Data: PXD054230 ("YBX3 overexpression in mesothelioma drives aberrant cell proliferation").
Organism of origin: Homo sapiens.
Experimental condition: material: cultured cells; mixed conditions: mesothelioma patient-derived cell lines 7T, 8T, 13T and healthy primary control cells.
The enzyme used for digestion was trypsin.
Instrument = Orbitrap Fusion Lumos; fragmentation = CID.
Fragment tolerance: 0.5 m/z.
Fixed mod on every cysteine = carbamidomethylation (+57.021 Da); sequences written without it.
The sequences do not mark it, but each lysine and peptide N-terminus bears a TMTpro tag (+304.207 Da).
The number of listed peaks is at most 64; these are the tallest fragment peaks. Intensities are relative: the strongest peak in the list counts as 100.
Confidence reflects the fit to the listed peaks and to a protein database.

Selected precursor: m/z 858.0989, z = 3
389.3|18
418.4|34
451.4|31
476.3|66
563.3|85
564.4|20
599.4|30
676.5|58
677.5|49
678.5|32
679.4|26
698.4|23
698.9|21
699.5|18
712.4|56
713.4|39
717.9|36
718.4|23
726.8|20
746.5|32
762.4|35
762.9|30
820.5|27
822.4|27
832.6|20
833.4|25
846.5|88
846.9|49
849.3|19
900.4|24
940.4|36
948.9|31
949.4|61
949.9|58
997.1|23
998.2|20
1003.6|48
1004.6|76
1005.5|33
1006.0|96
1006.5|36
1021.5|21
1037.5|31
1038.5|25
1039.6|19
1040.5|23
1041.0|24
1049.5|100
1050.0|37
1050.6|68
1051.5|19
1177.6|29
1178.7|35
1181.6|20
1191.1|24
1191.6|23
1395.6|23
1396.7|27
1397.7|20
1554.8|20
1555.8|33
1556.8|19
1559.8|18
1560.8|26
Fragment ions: 389.3 (y3) | 418.4 (b1) | 476.3 (y4) | 563.3 (y5) | 564.4 (y5 13C) | 676.5 (y6) | 698.4 (b9 2+) | 717.9 (b10-H2O 2+) | 726.8 (b10 2+) | 746.5 (b4) | 762.4 (b11 2+) | 832.6 (y8) | 949.4 (b15 2+) | 1021.5 (b6) | 1049.5 (y10) | 1177.6 (y12) | 1181.6 (b7) | 1395.6 (b9)
Proposed sequence: LSLQN[+0.9840]CCLTGAGCGVLSSTLR
Match probability: 95%
Chemical formula: C99[13C]7H183N29[15N]2O36S3
Monoisotopic mass: 2571.2780 Da
Precursor error: -1.2 ppm
Matched intensity: 31%
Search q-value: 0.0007
Taxon: Homo sapiens
Measured neutral mass: 2571.275 Da